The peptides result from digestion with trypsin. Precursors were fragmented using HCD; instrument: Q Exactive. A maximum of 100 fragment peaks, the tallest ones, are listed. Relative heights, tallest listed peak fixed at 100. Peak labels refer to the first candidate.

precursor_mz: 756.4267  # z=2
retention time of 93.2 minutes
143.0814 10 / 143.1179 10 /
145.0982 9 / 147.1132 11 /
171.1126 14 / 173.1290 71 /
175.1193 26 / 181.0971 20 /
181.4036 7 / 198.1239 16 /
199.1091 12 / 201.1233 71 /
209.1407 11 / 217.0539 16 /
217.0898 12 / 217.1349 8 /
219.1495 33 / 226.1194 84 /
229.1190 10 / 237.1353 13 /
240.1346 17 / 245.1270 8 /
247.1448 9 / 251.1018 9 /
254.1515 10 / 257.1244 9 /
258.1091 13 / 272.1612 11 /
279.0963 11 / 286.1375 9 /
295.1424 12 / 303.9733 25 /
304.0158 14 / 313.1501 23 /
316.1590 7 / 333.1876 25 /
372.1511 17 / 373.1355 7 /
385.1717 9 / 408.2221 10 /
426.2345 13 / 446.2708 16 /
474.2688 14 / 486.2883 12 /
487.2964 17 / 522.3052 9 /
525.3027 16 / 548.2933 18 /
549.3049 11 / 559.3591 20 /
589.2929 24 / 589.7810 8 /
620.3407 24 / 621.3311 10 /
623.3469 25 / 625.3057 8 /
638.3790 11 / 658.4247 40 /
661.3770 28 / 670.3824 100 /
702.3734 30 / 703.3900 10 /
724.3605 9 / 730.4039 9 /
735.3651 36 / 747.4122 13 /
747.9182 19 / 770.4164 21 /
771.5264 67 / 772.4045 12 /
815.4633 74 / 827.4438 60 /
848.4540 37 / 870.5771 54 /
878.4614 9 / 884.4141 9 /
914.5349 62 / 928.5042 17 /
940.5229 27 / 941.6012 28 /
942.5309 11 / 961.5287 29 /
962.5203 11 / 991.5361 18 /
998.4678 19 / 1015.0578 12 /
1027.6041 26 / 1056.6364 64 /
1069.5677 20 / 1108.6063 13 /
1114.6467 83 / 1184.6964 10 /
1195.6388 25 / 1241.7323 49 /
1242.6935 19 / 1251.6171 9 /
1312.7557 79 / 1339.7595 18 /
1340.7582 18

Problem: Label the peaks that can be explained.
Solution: 175.1193 [y1], 474.2688 [y4], 589.2929 [y5], 702.3734 [y6], 815.4633 [y7], 914.5349 [y8], 1027.6041 [y9], 1114.6467 [y10], 1242.6935 [y11], 1339.7595 [y12], 670.3824 [y12^2], 661.3770 [y12-18^2], 145.0982 [a2], 747.4122 [p-18^2], 747.9182 [p-17^2], 295.1424 [int PQS-18], 313.1501 [int PQS], 426.2345 [int PQSL], 525.3027 [int PQSLV], 1340.7582 [y12 iso1]

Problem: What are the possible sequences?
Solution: {"ATPQSLVILDELGR": "very strong, 99%"}

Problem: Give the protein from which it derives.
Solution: MutS homolog 3 (MSH3, A0A3Q1NHH2), residues 952 to 965.

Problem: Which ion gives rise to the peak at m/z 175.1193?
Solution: The ion y1 gives the peak at m/z 175.1193; it corresponds to the last residue (R), charge 1+.